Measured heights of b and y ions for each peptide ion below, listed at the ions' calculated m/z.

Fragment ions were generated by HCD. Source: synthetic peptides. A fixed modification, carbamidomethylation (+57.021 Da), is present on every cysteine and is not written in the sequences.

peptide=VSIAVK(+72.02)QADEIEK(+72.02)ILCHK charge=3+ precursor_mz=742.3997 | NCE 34
<peaks>
(147.1128,28) = y1
(187.1077,55) = b2
(284.1717,38) = y2
(300.1918,79) = b3
(371.2289,100) = b4
(557.2930,93) = b10++
</peaks>

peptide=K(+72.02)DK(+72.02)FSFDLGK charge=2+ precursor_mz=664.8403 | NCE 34
<peaks>
(147.1128,29) = y1
(204.1343,98) = y2
(316.1503,70) = b2
(317.2183,74) = y3
(432.2453,35) = y4
(507.2687,3) = y8++
(516.2664,100) = b3
(579.3137,27) = y5
(663.3348,16) = b4
(666.3457,73) = y6
(750.3668,4) = b5
(813.4141,69) = y7
(1012.4622,8) = b7
(1013.5302,45) = y8
(1128.5571,49) = y9
</peaks>

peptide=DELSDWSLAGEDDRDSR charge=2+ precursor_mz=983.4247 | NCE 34
<peaks>
(175.1190,23) = y1
(245.0768,20) = b2
(262.1510,100) = y2
(358.1609,8) = b3
(377.1779,10) = y3
(533.2791,14) = y4
(610.7787,6) = y11++
(648.3060,14) = y5
(703.8184,17) = y12++
</peaks>